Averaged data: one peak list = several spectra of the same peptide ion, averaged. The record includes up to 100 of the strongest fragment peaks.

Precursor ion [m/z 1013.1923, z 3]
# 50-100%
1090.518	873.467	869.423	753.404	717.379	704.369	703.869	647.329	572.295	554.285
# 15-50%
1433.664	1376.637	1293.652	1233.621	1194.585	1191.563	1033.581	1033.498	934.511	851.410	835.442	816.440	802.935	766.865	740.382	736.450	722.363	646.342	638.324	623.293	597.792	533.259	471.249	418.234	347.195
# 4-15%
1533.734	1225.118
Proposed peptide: AALAGSTPAEPLDVLVVGGGATGC(cam)GVALDAATR [very high, 99%]
Formula: C129H217N37O45S; Calculated mass: 3036.5550 Da
Ion assignments:
717.38: y7
869.42: b10
1090.52: y11
572.30: b7
873.47: y9
554.29: b7-H2O
646.34: y6
533.26: y5
1191.56: y12
1433.66: y16
766.87: y17++
1033.50: y10
816.44: y8
418.23: y4
623.29: y13-NH3++
1194.59: b13
471.25: b6
1233.62: y26++
851.41: b10-H2O
1293.65: b14
1376.64: y15
347.20: y3
740.38: b9

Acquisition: Sample from Zea mays. The fragmentation method was CID.